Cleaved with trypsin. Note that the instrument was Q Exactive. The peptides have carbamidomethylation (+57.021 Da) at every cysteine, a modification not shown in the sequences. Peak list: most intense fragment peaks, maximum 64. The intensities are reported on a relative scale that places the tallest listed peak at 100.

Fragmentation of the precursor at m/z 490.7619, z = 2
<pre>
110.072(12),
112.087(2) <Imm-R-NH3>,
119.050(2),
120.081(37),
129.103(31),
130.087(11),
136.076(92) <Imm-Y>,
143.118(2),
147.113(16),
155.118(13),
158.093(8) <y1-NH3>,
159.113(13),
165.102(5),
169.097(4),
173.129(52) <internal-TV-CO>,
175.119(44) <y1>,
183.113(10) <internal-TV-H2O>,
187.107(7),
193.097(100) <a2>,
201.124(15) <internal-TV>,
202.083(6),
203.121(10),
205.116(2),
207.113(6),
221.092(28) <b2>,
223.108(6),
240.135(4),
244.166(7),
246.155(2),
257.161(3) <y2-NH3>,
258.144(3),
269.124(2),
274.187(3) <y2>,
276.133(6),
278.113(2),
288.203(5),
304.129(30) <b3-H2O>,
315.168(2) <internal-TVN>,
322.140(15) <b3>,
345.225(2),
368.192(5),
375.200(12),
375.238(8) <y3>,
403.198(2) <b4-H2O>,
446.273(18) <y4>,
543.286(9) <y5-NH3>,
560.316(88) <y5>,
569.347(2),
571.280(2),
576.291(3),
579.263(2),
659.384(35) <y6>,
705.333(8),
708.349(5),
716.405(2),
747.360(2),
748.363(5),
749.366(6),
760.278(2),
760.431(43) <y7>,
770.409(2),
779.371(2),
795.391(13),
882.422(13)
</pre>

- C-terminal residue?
  R (arginine).

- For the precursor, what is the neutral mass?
  979.509 Da, obtained as 2 × (m/z − 1.00728).

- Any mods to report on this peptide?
  No, nothing to report.

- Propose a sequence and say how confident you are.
  1) GYTVNATVR [99%]

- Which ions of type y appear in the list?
  y1, y2, y3, y4, y5, y6 and y7.